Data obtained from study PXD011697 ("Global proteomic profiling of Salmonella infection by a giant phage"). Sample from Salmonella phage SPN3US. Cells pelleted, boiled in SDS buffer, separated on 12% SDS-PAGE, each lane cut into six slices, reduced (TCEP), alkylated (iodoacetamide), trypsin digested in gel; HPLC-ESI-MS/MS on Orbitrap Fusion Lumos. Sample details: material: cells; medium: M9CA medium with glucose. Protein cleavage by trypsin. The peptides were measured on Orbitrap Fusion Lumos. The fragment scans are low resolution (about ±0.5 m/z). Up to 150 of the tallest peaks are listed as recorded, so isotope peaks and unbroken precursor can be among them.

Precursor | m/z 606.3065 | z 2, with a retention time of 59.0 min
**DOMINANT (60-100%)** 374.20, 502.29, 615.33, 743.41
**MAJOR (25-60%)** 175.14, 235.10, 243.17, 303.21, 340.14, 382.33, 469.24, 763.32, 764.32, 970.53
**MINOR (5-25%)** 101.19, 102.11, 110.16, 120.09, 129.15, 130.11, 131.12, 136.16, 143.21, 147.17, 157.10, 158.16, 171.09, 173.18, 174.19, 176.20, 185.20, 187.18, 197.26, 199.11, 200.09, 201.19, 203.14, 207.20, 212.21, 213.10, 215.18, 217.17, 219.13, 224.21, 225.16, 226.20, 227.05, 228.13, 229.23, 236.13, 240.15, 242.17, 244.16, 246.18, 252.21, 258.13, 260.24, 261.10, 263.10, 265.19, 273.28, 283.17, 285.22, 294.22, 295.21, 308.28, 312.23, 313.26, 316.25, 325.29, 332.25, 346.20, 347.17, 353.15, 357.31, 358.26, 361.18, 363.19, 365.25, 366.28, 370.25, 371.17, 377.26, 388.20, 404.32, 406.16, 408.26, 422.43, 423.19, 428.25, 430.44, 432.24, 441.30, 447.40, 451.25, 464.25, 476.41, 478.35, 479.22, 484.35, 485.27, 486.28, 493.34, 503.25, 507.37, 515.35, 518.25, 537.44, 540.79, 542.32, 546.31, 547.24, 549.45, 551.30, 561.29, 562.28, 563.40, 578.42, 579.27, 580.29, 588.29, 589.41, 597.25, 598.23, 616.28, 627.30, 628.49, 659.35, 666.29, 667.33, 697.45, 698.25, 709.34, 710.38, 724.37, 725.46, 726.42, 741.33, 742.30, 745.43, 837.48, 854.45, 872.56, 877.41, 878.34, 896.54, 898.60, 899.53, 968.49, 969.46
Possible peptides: {"(-17.03)-QDLEQLQAGAR": 0.98}
Elemental formula: C50H82N16O19; Monoisotopic mass: 1210.5942 Da; Mass error: +3.5 ppm; Matched intensity: 36%; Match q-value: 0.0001
What each peak is:
ion	m/z
y1+	175.14
y2+	246.18
y3+	303.21
y4+	374.20
y5+	502.29
y6+	615.33
y7+	743.41
y8+	872.56
b3+	340.14
b4+	469.24
b6+	710.38
y1-H2O+	157.10
y2-H2O+	228.13
y5-NH3+	485.27
y7-NH3+	726.42
y8-H2O+	854.45
y9-NH3+	968.49
b4-H2O+	451.25
b5-H2O+	579.27
a2+	199.11
a3+	312.23
a4+	441.30
y5+ isotope	503.25
y6+ isotope	616.28